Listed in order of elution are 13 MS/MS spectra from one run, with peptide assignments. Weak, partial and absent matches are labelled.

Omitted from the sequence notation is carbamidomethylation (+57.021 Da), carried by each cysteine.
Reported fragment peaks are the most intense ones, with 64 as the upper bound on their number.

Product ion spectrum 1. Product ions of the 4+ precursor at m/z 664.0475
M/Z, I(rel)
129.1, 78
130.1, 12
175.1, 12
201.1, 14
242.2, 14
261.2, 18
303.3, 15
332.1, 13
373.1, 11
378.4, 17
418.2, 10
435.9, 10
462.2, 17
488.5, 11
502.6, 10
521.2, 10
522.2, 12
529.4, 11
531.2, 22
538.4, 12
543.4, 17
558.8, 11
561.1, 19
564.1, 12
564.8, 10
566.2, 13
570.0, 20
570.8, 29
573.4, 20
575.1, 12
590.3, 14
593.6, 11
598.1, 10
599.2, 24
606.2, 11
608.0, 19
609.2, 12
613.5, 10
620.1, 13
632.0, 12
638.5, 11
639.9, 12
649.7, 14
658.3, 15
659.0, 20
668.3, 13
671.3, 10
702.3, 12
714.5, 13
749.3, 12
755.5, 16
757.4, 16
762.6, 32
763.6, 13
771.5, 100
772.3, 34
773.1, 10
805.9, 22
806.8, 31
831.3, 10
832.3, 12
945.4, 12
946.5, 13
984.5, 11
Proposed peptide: IKMEAEENPS(+79.97)ETETNDSHLDRK
Reliability: 0.80
Not ruled out: IKMEAEENPSET(+79.97)ETNDSHLDRK (0.15)
Peak annotations (top candidate): y2 +RK 303.3; y3 +D 418.2; y4 +L 531.2; y5 +H 668.3; y6 +S 755.5; y6++ 378.4; y8 +ND 984.5; y11++ +TET 658.3; y13++ +S(+79.97)E 806.8; b2 +IK 242.2; b3 +M 373.1; b5 +EA 573.4; b6 +E 702.3; b8 +EN 945.4; y1-H2O 129.1; b12-H3PO4++ 671.3; parent-H3PO4++++ 639.9

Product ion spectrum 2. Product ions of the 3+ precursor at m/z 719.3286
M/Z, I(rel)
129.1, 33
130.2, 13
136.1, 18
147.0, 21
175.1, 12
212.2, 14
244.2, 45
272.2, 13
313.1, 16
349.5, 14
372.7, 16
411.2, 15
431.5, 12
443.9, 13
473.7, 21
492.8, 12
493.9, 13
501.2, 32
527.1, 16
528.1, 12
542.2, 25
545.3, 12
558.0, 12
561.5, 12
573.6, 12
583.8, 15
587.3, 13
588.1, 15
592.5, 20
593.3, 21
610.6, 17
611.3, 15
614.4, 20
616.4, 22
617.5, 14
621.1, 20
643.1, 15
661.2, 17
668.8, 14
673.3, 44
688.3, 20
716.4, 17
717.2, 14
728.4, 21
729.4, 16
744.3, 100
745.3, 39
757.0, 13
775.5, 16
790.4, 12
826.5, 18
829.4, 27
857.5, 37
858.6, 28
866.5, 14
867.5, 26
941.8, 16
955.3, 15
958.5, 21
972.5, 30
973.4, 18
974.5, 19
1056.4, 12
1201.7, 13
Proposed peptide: RTAGDDGALDQTENTSIS(+79.97)PK
Reliability: 0.98
Modifications: phosphorylation on S18
Molecular formula: C83H139N26O39P
Share of listed intensity explained: 51%
Peak annotations: y1 +K 147.0; y2 +P 244.2; y3 +S(+79.97) 411.2; y5 +SI 611.3; y7 +NT 826.5; y8 +E 955.3; y9 +T 1056.4; b5 501.2; b6 +D 616.4; b7 +G 673.3; b8 +A 744.3; b8++ 372.7; b10 +LD 972.5; y3-H3PO4 313.1; y6-H3PO4 614.4; y7-H3PO4 728.4; y9-H3PO4 958.5; a8 716.4; a9 829.4; a1 or y1-H2O 129.1; b9 or y8-H3PO4 857.5; b12 or y11-H3PO4 1201.7; b8 isotope 745.3; b10 isotope 973.4

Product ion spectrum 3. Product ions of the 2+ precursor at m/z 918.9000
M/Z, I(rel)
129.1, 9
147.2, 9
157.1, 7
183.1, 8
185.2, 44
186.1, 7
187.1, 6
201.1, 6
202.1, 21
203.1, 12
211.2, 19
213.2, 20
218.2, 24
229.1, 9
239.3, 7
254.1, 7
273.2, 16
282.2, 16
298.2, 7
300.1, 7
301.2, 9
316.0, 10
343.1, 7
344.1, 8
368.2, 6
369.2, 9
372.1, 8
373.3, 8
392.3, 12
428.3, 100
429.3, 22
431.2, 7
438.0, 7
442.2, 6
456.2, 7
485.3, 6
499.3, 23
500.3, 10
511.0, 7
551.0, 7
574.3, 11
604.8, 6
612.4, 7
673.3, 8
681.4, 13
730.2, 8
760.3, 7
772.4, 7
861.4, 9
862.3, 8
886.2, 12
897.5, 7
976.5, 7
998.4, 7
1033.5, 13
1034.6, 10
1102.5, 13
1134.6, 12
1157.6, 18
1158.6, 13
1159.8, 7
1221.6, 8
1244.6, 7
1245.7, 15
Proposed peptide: SDIDSSTGDTSVS(+79.97)ISGTK
Reliability: 0.80
Not ruled out: SDIDSSTGDTSVSIS(+79.97)GTK (0.10)
Peak annotations (top candidate): y1 +K 147.2; y4 +SGT 392.3; b3 +SDI 316.0; b4 +D 431.2; y1-H2O 129.1; y6-H3PO4 574.3; y7-H3PO4 673.3; y8-H3PO4 760.3; y9-H3PO4 861.4; y10-H3PO4 976.5; y11-H3PO4 1033.5; y12-H3PO4 1134.6; y13-H3PO4 1221.6; b2-H2O 185.2; b3-H2O 298.2; y11-H3PO4 isotope 1034.6

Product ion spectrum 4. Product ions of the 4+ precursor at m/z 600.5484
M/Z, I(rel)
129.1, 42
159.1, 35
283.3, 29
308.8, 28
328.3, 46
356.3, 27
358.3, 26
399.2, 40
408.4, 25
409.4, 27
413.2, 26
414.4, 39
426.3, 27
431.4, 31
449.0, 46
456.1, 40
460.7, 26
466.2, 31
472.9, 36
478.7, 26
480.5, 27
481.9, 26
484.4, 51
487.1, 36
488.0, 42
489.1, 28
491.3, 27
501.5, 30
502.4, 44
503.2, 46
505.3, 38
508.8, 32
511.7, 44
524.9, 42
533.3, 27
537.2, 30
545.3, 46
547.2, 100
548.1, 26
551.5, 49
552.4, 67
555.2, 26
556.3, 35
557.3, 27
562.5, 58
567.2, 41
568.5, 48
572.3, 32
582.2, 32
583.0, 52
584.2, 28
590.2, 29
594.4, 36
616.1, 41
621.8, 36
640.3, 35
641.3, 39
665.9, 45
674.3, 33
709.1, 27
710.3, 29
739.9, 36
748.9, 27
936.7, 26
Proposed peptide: HLVHEVTS(+79.97)PQAFEGLENAGRK
Reliability: 0.85
Not ruled out: HLVHEVT(+79.97)SPQAFEGLENAGRK (0.15)
Modifications: phosphorylation on S8
Molecular formula: C101H160N31O35P
Share of listed intensity explained: 15%
Peak annotations (top candidate): y4 431.4; y5 +N 545.3; y6 +E 674.3; y13++ 709.1; y15+++ +TS(+79.97) 562.5; b5++ 308.8; b6++ +V 358.3; b11++ 640.3; y1-H2O 129.1; y4-H2O 413.2

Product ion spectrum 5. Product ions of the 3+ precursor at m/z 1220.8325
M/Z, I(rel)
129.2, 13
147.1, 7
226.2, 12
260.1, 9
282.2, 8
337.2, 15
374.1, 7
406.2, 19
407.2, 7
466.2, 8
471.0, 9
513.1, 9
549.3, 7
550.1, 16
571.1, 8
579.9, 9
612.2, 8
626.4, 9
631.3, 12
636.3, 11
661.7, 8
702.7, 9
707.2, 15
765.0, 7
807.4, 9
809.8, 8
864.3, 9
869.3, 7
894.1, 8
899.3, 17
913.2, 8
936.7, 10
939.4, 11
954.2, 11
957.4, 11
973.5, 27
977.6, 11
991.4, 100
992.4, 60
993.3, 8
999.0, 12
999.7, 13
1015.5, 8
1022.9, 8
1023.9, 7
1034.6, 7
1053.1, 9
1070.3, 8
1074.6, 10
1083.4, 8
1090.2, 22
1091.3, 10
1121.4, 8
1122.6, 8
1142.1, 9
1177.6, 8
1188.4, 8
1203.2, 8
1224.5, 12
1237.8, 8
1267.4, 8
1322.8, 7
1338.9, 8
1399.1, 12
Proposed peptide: GSSDS(+79.97)NIKNSPGGNSVGQES(+79.97)ELEHVPEEDDSGDK
Reliability: 0.10
Not ruled out: GSS(+79.97)DSNIKNSPGGNSVGQES(+79.97)ELEHVPEEDDSGDK (0.10); GSSDSNIKNS(+79.97)PGGNSVGQES(+79.97)ELEHVPEEDDSGDK (0.10); GS(+79.97)SDSNIKNSPGGNSVGQES(+79.97)ELEHVPEEDDSGDK (0.10); anything else (0.60)
Peak annotations (top candidate): y1 +K 147.1; y4 +SGD 406.2; y6 +DD 636.3; y9 +PEE 991.4; y19++ 1090.2; b8 869.3; b10 +NS 1070.3; b12 +PG 1224.5; y1-H2O 129.2; b19-H2O++ 939.4; b20-H2O++ 1022.9; y4 isotope 407.2; y9 isotope 992.4

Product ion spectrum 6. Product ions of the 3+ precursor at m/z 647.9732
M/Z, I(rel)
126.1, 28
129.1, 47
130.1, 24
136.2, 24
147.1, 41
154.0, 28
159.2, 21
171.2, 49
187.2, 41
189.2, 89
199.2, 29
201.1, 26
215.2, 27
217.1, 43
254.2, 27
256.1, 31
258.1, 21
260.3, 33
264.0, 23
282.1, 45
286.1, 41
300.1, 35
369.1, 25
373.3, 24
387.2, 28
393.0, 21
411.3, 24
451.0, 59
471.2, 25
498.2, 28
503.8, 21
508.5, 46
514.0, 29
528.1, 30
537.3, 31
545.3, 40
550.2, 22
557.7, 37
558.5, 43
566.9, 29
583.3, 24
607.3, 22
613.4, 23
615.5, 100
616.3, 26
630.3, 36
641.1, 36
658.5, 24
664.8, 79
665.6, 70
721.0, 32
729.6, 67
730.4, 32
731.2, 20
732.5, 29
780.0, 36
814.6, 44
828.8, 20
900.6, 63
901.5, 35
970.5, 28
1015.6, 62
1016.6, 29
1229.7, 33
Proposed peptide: SES(+79.97)TEVDVDGNAIREIK
Reliability: 0.80
Not ruled out: SEST(+79.97)EVDVDGNAIREIK (0.10); S(+79.97)ESTEVDVDGNAIREIK (0.05)
Peak annotations (top candidate): y1 +K 147.1; y2 +I 260.3; y4 +RE 545.3; y5 +I 658.5; y8 +GNA 900.6; y8++ 451.0; y9 +D 1015.6; y9++ 508.5; y10++ +V 557.7; y11 +D 1229.7; y12++ +V 664.8; y14++ +TE 780.0; b2 +SE 217.1; b10++ 550.2; b11++ +N 607.3; y1-H2O 129.1; y15-H3PO4++ 814.6; b2-H2O 199.2; b3-H3PO4 286.1; b4-H3PO4 387.2; a2 189.2; y6 or y13++ 729.6; y8 isotope 901.5; y9 isotope 1016.6

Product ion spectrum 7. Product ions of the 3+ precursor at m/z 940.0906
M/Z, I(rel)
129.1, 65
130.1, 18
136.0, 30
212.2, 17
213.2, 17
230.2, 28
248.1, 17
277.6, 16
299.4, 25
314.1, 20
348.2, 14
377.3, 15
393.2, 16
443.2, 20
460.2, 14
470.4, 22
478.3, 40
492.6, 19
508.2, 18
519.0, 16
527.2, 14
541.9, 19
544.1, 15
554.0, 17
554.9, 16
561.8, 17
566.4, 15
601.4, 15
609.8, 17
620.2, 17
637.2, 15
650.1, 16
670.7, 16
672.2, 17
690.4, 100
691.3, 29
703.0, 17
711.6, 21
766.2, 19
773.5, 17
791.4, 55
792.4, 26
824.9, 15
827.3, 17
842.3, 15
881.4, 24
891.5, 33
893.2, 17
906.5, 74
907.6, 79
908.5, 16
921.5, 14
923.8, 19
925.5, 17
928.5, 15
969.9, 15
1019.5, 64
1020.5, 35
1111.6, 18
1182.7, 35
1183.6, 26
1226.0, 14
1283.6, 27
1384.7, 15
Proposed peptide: TKS(+79.97)GES(+79.97)TGKVVAETTYIDTPDTETK
Reliability: 0.35
Not ruled out: TKS(+79.97)GEST(+79.97)GKVVAETTYIDTPDTETK (0.30); TKSGES(+79.97)T(+79.97)GKVVAETTYIDTPDTETK (0.10); T(+79.97)KSGES(+79.97)TGKVVAETTYIDTPDTETK (0.10); anything else (0.15)
Peak annotations (top candidate): y2 +TK 248.1; y4 +TE 478.3; y6 +PD 690.4; y7 +T 791.4; y8 +D 906.5; y9 +I 1019.5; y10 +Y 1182.7; y11 +T 1283.6; y12 +T 1384.7; y15++ +VAE 842.3; b2 +TK 230.2; y1-H2O 129.1; y7-H2O 773.5; b2-H2O 212.2; b2-NH3 213.2; y3 or b7-H3PO4++ 377.3; parent-H3PO4+++ 907.6; imm Y 136.0; y6 isotope 691.3; y7 isotope 792.4; y9 isotope 1020.5; y10 isotope 1183.6

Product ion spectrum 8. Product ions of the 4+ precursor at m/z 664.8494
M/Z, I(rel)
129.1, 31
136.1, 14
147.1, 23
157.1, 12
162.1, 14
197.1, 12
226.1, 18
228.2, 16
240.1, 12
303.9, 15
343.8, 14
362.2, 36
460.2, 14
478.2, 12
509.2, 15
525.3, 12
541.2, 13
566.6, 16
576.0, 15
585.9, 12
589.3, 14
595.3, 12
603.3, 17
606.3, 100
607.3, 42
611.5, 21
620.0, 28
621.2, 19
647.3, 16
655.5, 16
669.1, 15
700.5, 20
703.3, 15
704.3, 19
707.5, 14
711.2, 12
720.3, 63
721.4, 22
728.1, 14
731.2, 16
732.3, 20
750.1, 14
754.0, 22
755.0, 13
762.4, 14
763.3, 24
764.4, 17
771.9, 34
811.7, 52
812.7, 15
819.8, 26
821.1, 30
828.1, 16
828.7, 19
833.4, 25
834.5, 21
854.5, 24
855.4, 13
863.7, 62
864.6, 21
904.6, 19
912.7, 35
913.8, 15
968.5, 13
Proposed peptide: KPPHSQGKIS(+79.97)PVSESLAINPFSQK
Reliability: 0.70
Not ruled out: KPPHS(+79.97)QGKISPVSESLAINPFSQK (0.15); KPPHSQGKISPVS(+79.97)ESLAINPFSQK (0.05)
Peak annotations (top candidate): y1 +K 147.1; y3 +SQ 362.2; y4 +F 509.2; y5 +P 606.3; y5++ 303.9; y6 +N 720.3; y7 +I 833.4; y8 +A 904.6; b2 +KP 226.1; b3++ +P 162.1; b4 +H 460.2; b12++ 669.1; b17++ 912.7; y1-H2O 129.1; y5-NH3 589.3; b12-H3PO4++ 620.0; b14-H3PO4++ 728.1; b15-H3PO4++ 771.9; b16-H3PO4++ 828.1; b17-H3PO4++ 863.7; y6-NH3 or b13-H2O++ 703.3; y5 isotope 607.3; y6 isotope 721.4

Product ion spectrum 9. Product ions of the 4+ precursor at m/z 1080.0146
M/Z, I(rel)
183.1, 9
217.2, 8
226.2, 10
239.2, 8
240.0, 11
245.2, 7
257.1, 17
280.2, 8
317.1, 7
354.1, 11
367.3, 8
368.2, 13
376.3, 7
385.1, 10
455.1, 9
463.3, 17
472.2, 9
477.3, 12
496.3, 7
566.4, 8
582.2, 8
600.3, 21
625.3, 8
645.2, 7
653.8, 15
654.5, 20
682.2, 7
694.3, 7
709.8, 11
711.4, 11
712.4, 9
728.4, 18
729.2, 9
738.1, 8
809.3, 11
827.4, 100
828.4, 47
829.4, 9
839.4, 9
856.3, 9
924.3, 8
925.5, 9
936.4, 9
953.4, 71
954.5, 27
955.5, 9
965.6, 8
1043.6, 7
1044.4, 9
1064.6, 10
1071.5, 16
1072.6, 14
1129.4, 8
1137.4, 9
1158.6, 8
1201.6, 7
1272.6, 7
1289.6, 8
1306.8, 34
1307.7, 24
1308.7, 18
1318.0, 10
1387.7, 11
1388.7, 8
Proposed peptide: SRFSFSDPFSNDSPLSQQQSQQQQQQPQQPQQHSTQK
Reliability: 0.90
Modifications: none
Molecular formula: C181H274N58O66
Share of listed intensity explained: 65%
Peak annotations: y3 +TQK 376.3; y4 +S 463.3; y5 +H 600.3; y6 +Q 728.4; y7 +Q 856.3; y8 +P 953.4; y8++ 477.3; y11 +PQQ 1306.8; y11++ 653.8; b5 625.3; b7 +SD 827.4; b8 +P 924.3; b9 +F 1071.5; b10 +S 1158.6; b11 +N 1272.6; b12 +D 1387.7; b13++ +S 738.1; y2-H2O 257.1; y5-H2O 582.2; y6-NH3 711.4; y7-NH3 839.4; y8-NH3 936.4; y9-NH3 1064.6; y11-NH3 1289.6; b2-H2O 226.2; b7-H2O 809.3; a9 1043.6; b7 isotope 828.4; y8 isotope 954.5; y11 isotope 1307.7; b12 isotope 1388.7

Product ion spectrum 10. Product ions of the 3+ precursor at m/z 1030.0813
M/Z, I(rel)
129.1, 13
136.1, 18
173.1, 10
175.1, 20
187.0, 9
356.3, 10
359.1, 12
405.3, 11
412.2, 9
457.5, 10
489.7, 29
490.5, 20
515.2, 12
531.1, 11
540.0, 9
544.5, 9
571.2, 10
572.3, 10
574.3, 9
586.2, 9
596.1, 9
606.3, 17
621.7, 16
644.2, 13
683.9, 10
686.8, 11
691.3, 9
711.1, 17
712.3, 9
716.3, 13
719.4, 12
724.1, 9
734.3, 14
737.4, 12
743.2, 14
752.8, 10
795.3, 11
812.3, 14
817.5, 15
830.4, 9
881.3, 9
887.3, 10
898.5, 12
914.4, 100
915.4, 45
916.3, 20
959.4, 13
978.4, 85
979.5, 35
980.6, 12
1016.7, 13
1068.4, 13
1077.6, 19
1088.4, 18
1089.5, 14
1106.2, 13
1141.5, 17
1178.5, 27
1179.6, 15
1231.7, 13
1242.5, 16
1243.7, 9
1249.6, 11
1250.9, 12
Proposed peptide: MS(+79.97)DEEHTFETADAGSSATYPM(+15.99)QCSALR
Reliability: 0.60
Not ruled out: MSDEEHTFET(+79.97)ADAGSSATYPM(+15.99)QCSALR (0.20); MSDEEHT(+79.97)FETADAGSSATYPM(+15.99)QCSALR (0.05); MSDEEHTFETADAGS(+79.97)SATYPM(+15.99)QCSALR (0.05)
Peak annotations (top candidate): y1 +R 175.1; y3 +AL 359.1; y5 +CS 606.3; y6 +Q 734.3; y7 +M(+15.99) 881.3; y8 +P 978.4; y8++ 489.7; y9 +Y 1141.5; y9++ 571.2; y10 +T 1242.5; y19++ 1016.7; b6++ 405.3; b12++ 737.4; b6-H3PO4++ 356.3; b7-H3PO4 812.3; b8-H3PO4 959.4; b9-H3PO4 1088.4; b10++ or a5 644.2; imm Y 136.1; y8 isotope 979.5; b9-H3PO4 isotope 1089.5

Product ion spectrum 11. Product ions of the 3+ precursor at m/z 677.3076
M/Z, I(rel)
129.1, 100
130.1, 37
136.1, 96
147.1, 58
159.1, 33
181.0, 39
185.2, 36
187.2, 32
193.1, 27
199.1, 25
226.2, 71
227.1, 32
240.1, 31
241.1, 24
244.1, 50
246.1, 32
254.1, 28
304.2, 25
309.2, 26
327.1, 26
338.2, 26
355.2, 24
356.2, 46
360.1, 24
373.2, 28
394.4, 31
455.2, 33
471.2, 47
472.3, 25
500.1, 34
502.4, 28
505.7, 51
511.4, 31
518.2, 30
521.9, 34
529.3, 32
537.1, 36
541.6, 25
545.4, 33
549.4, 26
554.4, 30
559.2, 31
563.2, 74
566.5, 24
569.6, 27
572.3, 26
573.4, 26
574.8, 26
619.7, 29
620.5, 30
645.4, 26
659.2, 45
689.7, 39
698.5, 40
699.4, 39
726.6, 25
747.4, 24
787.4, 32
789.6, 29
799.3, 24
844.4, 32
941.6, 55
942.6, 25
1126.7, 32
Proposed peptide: ENEYGTLDS(+79.97)PGHLYQVK
Reliability: 0.99
Modifications: phosphorylation on S9
Molecular formula: C86H129N22O33P
Share of listed intensity explained: 33%
Peak annotations: y1 +K 147.1; y2 +V 246.1; y6 787.4; y6++ 394.4; y7 +G 844.4; y8 +P 941.6; y8++ 471.2; b2 +EN 244.1; b3 +E 373.2; b9++ 545.4; b13++ 747.4; y1-H2O 129.1; b3-H2O 355.2; b4-H2O 518.2; b11-H3PO4++ 573.4; b13-H3PO4++ 698.5; imm Y 136.1

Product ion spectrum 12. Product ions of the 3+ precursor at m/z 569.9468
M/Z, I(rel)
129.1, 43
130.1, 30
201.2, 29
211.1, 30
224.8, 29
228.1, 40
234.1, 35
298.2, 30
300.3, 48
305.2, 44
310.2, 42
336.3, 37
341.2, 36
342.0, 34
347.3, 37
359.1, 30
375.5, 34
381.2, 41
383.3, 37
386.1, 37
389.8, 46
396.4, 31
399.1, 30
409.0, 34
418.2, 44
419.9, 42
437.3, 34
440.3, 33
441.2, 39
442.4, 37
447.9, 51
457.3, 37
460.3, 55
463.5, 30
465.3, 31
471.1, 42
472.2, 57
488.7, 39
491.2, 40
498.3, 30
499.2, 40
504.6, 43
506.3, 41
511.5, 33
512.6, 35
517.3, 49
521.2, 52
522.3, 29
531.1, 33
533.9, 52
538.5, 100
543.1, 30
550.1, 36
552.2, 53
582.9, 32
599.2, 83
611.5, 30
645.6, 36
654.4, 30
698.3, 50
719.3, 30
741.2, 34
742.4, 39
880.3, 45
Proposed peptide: NFHAEVST(+79.97)PQVLSAK
Reliability: 0.75
Not ruled out: NFHAEVS(+79.97)TPQVLSAK (0.25)
Peak annotations (top candidate): y3 +SAK 305.2; y4 +L 418.2; y5 +V 517.3; y7 +PQ 742.4; b3 +NFH 399.1; b5 +AE 599.2; b5++ 300.3; b6 +V 698.3; y1-H2O 129.1; y2-NH3 201.2; a2 234.1

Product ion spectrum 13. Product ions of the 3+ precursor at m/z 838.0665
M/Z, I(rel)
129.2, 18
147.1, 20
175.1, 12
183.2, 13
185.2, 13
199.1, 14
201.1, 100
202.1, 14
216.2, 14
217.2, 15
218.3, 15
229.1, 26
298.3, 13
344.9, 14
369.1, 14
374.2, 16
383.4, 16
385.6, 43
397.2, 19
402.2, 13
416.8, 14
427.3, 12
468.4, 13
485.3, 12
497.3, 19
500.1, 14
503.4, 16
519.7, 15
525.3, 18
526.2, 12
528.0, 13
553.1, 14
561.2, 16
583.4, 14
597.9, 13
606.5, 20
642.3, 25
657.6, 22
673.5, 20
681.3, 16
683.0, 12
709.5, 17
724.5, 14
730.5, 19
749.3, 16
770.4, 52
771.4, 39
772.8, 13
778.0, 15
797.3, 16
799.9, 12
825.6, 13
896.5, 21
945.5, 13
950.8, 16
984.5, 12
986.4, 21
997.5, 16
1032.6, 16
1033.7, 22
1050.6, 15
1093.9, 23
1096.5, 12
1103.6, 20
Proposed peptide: DIS(+79.97)ESPERTVSQADFPGLEGVAK
Reliability: 0.50
Not ruled out: DISES(+79.97)PERTVSQADFPGLEGVAK (0.45)
Peak annotations (top candidate): y1 +K 147.1; y4 +GVA 374.2; y5 +E 503.4; y7 +GL 673.5; y8 +P 770.4; y8++ 385.6; y10 +DF 1032.6; y11 +A 1103.6; y14++ +VSQ 709.5; b2 +DI 229.1; b4 +S(+79.97)E 525.3; b10++ 597.9; y1-H2O 129.2; y5-H2O 485.3; b4-H3PO4 427.3; b8-H3PO4 896.5; b9-H3PO4 997.5; b10-H3PO4 1096.5; a2 201.1

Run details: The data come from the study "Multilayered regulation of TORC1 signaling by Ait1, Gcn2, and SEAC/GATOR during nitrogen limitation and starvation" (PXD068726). The sample material stems from Saccharomyces cerevisiae. Digestion protease: trypsin. Spectra from Orbitrap Fusion Lumos. Expect fragment mass errors of up to 0.5 m/z.